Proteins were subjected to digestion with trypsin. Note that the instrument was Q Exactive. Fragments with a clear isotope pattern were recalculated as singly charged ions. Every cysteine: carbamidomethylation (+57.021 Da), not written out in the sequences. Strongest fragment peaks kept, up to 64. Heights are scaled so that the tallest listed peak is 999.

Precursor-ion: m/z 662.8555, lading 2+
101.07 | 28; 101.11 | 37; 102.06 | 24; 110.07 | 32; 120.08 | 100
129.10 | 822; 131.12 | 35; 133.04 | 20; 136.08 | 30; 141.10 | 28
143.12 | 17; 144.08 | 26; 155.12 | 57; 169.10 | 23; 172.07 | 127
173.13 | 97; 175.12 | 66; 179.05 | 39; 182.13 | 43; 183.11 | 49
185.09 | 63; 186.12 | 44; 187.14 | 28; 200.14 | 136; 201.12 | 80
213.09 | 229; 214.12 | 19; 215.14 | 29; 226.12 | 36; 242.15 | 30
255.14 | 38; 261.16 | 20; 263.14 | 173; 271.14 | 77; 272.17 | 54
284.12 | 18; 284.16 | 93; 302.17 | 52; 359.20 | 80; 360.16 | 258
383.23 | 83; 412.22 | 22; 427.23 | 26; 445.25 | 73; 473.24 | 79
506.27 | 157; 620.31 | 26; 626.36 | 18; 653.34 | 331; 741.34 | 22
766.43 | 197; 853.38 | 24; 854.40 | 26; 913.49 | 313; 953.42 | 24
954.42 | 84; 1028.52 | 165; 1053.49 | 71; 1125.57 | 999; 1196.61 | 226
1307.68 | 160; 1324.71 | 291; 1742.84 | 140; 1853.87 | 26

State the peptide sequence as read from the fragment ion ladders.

The uncharged mass of the precursor at m/z 662.8555 (2+) is 1323.696 Da.

y ions in order from the C-terminus, measured from water plus a proton (19.018):
y1 175.12: +156.10 = R
y2 272.17: +97.05 = P
y3 359.20: +87.03 = S
y4 506.27: +147.07 = F
y5 653.34: +147.07 = F
y6 766.43: +113.09 = L/I
y7 913.49: +147.06 = F
y8 1028.52: +115.03 = D
y9 1125.57: +97.05 = P
y10 1196.61: +71.04 = A
What is left from the last y ion to MH+: 128.09 = K

The b-ion series, read from the N-terminus, with a start of 1.007 (one proton):
b2 200.14: +199.13 = perhaps A + K (order unknown)
b4 412.22: +212.08 = perhaps D + P (order unknown)

The matching sequence is KAPDFIFFSPR, which has a calculated mass of 1323.698 Da. Note that the steps do not separate L from I.

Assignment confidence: firm, 99%
Fragment ions: 101.11 -> a1; 120.08 -> Imm-F; 141.10 -> int AP-CO; 169.10 -> int AP; 175.12 -> y1; 182.13 -> b2-H2O; 183.11 -> b2-NH3; 185.09 -> int SP; 200.14 -> b2; 213.09 -> int PD; 255.14 -> y2-NH3; 261.16 -> int FI; 271.14 -> b5-H2O^2; 272.17 -> y2; 284.12 -> int APD; 359.20 -> y3; 360.16 -> int PDF; 412.22 -> b4; 473.24 -> int PDFI; 506.27 -> y4; 620.31 -> int PDFIF; 653.34 -> y5; 766.43 -> y6; 913.49 -> y7; 1028.52 -> y8; 1125.57 -> y9; 1196.61 -> y10; 1324.71 -> parent